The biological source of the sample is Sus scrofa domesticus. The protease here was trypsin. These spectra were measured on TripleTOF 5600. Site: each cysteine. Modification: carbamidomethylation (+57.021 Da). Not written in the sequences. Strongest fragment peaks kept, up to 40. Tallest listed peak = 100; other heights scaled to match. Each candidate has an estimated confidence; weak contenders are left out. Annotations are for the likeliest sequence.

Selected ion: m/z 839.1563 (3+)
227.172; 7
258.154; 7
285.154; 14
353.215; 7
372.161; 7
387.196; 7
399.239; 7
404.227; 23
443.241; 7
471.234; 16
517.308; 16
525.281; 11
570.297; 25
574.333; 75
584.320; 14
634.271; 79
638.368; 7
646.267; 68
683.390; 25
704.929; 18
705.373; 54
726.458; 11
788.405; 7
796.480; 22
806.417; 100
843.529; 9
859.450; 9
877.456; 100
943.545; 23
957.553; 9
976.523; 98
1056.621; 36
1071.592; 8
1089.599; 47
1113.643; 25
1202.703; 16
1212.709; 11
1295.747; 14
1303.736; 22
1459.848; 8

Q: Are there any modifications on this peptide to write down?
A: No modifications to list.

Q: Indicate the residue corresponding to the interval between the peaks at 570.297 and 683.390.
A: Gap: 113.093 | Match: leucine or isoleucine (L/I) | Residue mass: 113.084

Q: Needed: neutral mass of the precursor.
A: The m/z less the proton mass (1.00728), all multiplied by 3, is 2514.447 Da.

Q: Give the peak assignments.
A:
mz,ion
285.154,b3
387.196,y3-NH3
399.239,internal-WVL
404.227,y3
443.241,a4
471.234,b4
517.308,y4
570.297,b5
574.333,y5
683.390,b6
705.373,y6
788.405,y7-H2O
796.480,b7
806.417,y7
859.450,y8-H2O
877.456,y8
943.545,b8
976.523,y9
1056.621,b9
1071.592,y10-H2O
1089.599,y10
1113.643,b10
1202.703,y11
1212.709,b11
1295.747,b12-H2O
1303.736,y12
1459.848,y14

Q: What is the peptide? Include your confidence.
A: VGQWVLLFLGVTLLVATMGLTQR, confident

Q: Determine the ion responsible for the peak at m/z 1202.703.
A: The peak at m/z 1202.703 comes from y11, that is, the last 11 residues (LLVATMGLTQR), charge 1+.

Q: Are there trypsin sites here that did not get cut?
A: The peptide contains none.

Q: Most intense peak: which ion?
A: m/z 877.456 is identified as y8, representing the last 8 residues (ATMGLTQR), charge 1+.

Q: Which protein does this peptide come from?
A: Angiotensin-converting enzyme (ACE, F1RRW5), residues 1260 to 1282 (not unique: other genes encoding it, 7).